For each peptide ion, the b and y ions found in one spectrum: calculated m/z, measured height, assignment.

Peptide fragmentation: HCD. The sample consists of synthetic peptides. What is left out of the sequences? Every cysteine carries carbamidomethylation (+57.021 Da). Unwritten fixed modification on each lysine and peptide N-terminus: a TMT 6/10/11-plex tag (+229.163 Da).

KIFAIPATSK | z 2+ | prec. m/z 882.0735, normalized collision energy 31
BEGIN PEAKS
- peak_mz = 376.276; ab = 19; ann = y1
- peak_mz = 463.308; ab = 12; ann = y2
- peak_mz = 516.354; ab = 7; ann = b5²⁺
- peak_mz = 564.355; ab = 9; ann = y3
- peak_mz = 587.428; ab = 33; ann = b1
- peak_mz = 635.393; ab = 2; ann = y4
- peak_mz = 700.512; ab = 19; ann = b2
- peak_mz = 732.445; ab = 100; ann = y5
- peak_mz = 845.529; ab = 15; ann = y6
- peak_mz = 847.581; ab = 16; ann = b3
- peak_mz = 916.567; ab = 11; ann = y7
- peak_mz = 918.618; ab = 35; ann = b4
- peak_mz = 1031.702; ab = 74; ann = b5
- peak_mz = 1063.635; ab = 19; ann = y8
- peak_mz = 1176.719; ab = 21; ann = y9
- peak_mz = 1199.792; ab = 7; ann = b7
- peak_mz = 1300.839; ab = 6; ann = b8
- peak_mz = 1387.871; ab = 4; ann = b9
END PEAKS

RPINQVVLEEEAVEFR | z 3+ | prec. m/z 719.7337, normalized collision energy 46
BEGIN PEAKS
- peak_mz = 175.119; ab = 65; ann = y1
- peak_mz = 193.639; ab = 4; ann = b1²⁺
- peak_mz = 242.166; ab = 2; ann = b2²⁺
- peak_mz = 298.708; ab = 4; ann = b3²⁺
- peak_mz = 322.187; ab = 81; ann = y2
- peak_mz = 355.729; ab = 37; ann = b4²⁺
- peak_mz = 386.271; ab = 27; ann = b1
- peak_mz = 419.758; ab = 100; ann = b5²⁺
- peak_mz = 451.230; ab = 10; ann = y3
- peak_mz = 469.293; ab = 43; ann = b6²⁺
- peak_mz = 483.324; ab = 5; ann = b2
- peak_mz = 518.827; ab = 29; ann = b7²⁺
- peak_mz = 550.298; ab = 7; ann = y4
- peak_mz = 575.369; ab = 11; ann = b8²⁺
- peak_mz = 596.408; ab = 5; ann = b3
- peak_mz = 621.336; ab = 21; ann = y5
- peak_mz = 639.890; ab = 11; ann = b9²⁺
- peak_mz = 704.411; ab = 5; ann = b10²⁺
- peak_mz = 710.451; ab = 25; ann = b4
- peak_mz = 750.378; ab = 12; ann = y6
- peak_mz = 768.933; ab = 2; ann = b11²⁺
- peak_mz = 804.451; ab = 1; ann = b12²⁺
- peak_mz = 838.510; ab = 22; ann = b5
- peak_mz = 879.421; ab = 9; ann = y7
- peak_mz = 937.578; ab = 8; ann = b6
- peak_mz = 1008.463; ab = 7; ann = y8
- peak_mz = 1036.646; ab = 4; ann = b7
- peak_mz = 1121.547; ab = 8; ann = y9
- peak_mz = 1220.616; ab = 4; ann = y10
- peak_mz = 1278.773; ab = 1; ann = b9
END PEAKS

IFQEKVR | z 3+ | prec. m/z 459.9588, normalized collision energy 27
BEGIN PEAKS
- peak_mz = 175.119; ab = 100; ann = y1
- peak_mz = 274.187; ab = 5; ann = y2
- peak_mz = 316.226; ab = 73; ann = y3²⁺
- peak_mz = 343.254; ab = 18; ann = b1
- peak_mz = 490.323; ab = 19; ann = b2
- peak_mz = 518.311; ab = 27; ann = y6²⁺
- peak_mz = 552.845; ab = 81; ann = b5²⁺
- peak_mz = 602.379; ab = 92; ann = b6²⁺
- peak_mz = 618.381; ab = 8; ann = b3
- peak_mz = 747.424; ab = 10; ann = b4
END PEAKS

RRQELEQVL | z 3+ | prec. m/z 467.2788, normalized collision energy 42
BEGIN PEAKS
- peak_mz = 132.102; ab = 24; ann = y1
- peak_mz = 231.170; ab = 3; ann = y2
- peak_mz = 271.690; ab = 4; ann = b2²⁺
- peak_mz = 335.719; ab = 8; ann = b3²⁺
- peak_mz = 400.240; ab = 40; ann = b4²⁺
- peak_mz = 456.782; ab = 13; ann = b5²⁺
- peak_mz = 521.304; ab = 100; ann = b6²⁺
- peak_mz = 585.333; ab = 25; ann = b7²⁺
- peak_mz = 1041.600; ab = 2; ann = b6
END PEAKS

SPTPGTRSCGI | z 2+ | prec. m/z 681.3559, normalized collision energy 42
BEGIN PEAKS
- peak_mz = 132.102; ab = 3; ann = y1
- peak_mz = 189.123; ab = 5; ann = y2
- peak_mz = 317.202; ab = 100; ann = b1
- peak_mz = 349.154; ab = 7; ann = y3
- peak_mz = 424.208; ab = 7; ann = y8²⁺
- peak_mz = 463.766; ab = 14; ann = b7²⁺
- peak_mz = 515.303; ab = 67; ann = b3
- peak_mz = 587.298; ab = 6; ann = b9²⁺
- peak_mz = 592.287; ab = 5; ann = y5
- peak_mz = 669.377; ab = 13; ann = b5
- peak_mz = 750.356; ab = 6; ann = y7
- peak_mz = 770.425; ab = 10; ann = b6
- peak_mz = 847.409; ab = 52; ann = y8
- peak_mz = 948.457; ab = 5; ann = y9
- peak_mz = 1045.510; ab = 72; ann = y10
END PEAKS

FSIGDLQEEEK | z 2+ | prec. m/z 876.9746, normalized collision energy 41
BEGIN PEAKS
- peak_mz = 376.276; ab = 51; ann = y1
- peak_mz = 377.239; ab = 74; ann = b1
- peak_mz = 464.271; ab = 92; ann = b2
- peak_mz = 505.318; ab = 31; ann = y2
- peak_mz = 577.355; ab = 19; ann = b3
- peak_mz = 634.376; ab = 35; ann = b4
- peak_mz = 749.403; ab = 100; ann = b5
- peak_mz = 763.404; ab = 16; ann = y4
- peak_mz = 862.487; ab = 12; ann = b6
- peak_mz = 891.462; ab = 7; ann = y5
- peak_mz = 990.546; ab = 11; ann = b7
- peak_mz = 1004.546; ab = 12; ann = y6
- peak_mz = 1119.588; ab = 9; ann = b8
- peak_mz = 1176.595; ab = 8; ann = y8
- peak_mz = 1248.631; ab = 3; ann = b9
- peak_mz = 1289.679; ab = 2; ann = y9
- peak_mz = 1376.711; ab = 3; ann = y10
- peak_mz = 1377.674; ab = 3; ann = b10
END PEAKS

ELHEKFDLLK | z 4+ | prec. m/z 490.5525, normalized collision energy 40
BEGIN PEAKS
- peak_mz = 305.182; ab = 55; ann = b3²⁺
- peak_mz = 359.213; ab = 65; ann = b1
- peak_mz = 365.890; ab = 32; ann = b5³⁺
- peak_mz = 369.703; ab = 29; ann = b4²⁺
- peak_mz = 376.276; ab = 84; ann = y1
- peak_mz = 414.913; ab = 7; ann = b6³⁺
- peak_mz = 453.255; ab = 63; ann = b7³⁺
- peak_mz = 472.297; ab = 100; ann = b2
- peak_mz = 489.360; ab = 60; ann = y2
- peak_mz = 490.950; ab = 2; ann = b8³⁺
- peak_mz = 534.332; ab = 5; ann = y9³⁺
- peak_mz = 548.332; ab = 9; ann = b5²⁺
- peak_mz = 602.444; ab = 28; ann = y3
- peak_mz = 609.356; ab = 22; ann = b3
- peak_mz = 611.402; ab = 14; ann = y6²⁺
- peak_mz = 621.866; ab = 2; ann = b6²⁺
- peak_mz = 675.924; ab = 11; ann = y7²⁺
- peak_mz = 679.379; ab = 32; ann = b7²⁺
- peak_mz = 717.471; ab = 16; ann = y4
- peak_mz = 735.922; ab = 2; ann = b8²⁺
- peak_mz = 738.398; ab = 6; ann = b4
- peak_mz = 744.453; ab = 1; ann = y8²⁺
- peak_mz = 864.539; ab = 9; ann = y5
END PEAKS

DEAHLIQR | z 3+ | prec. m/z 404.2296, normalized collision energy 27
BEGIN PEAKS
- peak_mz = 175.119; ab = 12; ann = y1
- peak_mz = 265.176; ab = 1; ann = y4²⁺
- peak_mz = 303.178; ab = 14; ann = y2
- peak_mz = 333.706; ab = 14; ann = y5²⁺
- peak_mz = 341.672; ab = 48; ann = b4²⁺
- peak_mz = 345.197; ab = 11; ann = b1
- peak_mz = 369.224; ab = 8; ann = y6²⁺
- peak_mz = 398.214; ab = 11; ann = b5²⁺
- peak_mz = 416.262; ab = 70; ann = y3
- peak_mz = 433.746; ab = 2; ann = y7²⁺
- peak_mz = 454.756; ab = 1; ann = b6²⁺
- peak_mz = 474.240; ab = 43; ann = b2
- peak_mz = 518.785; ab = 1; ann = b7²⁺
- peak_mz = 529.346; ab = 85; ann = y4
- peak_mz = 545.277; ab = 100; ann = b3
- peak_mz = 666.405; ab = 7; ann = y5
- peak_mz = 682.336; ab = 19; ann = b4
- peak_mz = 737.442; ab = 1; ann = y6
- peak_mz = 795.420; ab = 1; ann = b5
END PEAKS

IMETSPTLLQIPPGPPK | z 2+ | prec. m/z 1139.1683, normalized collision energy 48
BEGIN PEAKS
- peak_mz = 343.254; ab = 100; ann = b1
- peak_mz = 376.276; ab = 78; ann = y1
- peak_mz = 473.328; ab = 61; ann = y2
- peak_mz = 474.295; ab = 57; ann = b2
- peak_mz = 570.381; ab = 60; ann = y3
- peak_mz = 603.337; ab = 80; ann = b3
- peak_mz = 627.403; ab = 57; ann = y4
- peak_mz = 704.385; ab = 54; ann = b4
- peak_mz = 724.456; ab = 48; ann = y5
- peak_mz = 791.417; ab = 77; ann = b5
- peak_mz = 821.508; ab = 29; ann = y6
- peak_mz = 989.518; ab = 35; ann = b7
- peak_mz = 1102.602; ab = 13; ann = b8
END PEAKS

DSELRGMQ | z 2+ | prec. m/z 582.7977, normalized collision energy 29
BEGIN PEAKS
- peak_mz = 147.076; ab = 81; ann = y1
- peak_mz = 278.117; ab = 11; ann = y2
- peak_mz = 335.138; ab = 8; ann = y3
- peak_mz = 345.197; ab = 56; ann = b1
- peak_mz = 415.732; ab = 65; ann = b5²⁺
- peak_mz = 432.229; ab = 10; ann = b2
- peak_mz = 444.243; ab = 23; ann = b6²⁺
- peak_mz = 491.239; ab = 6; ann = y4
- peak_mz = 509.763; ab = 52; ann = b7²⁺
- peak_mz = 561.272; ab = 100; ann = b3
- peak_mz = 604.324; ab = 70; ann = y5
- peak_mz = 674.356; ab = 20; ann = b4
- peak_mz = 733.366; ab = 6; ann = y6
- peak_mz = 820.398; ab = 43; ann = y7
END PEAKS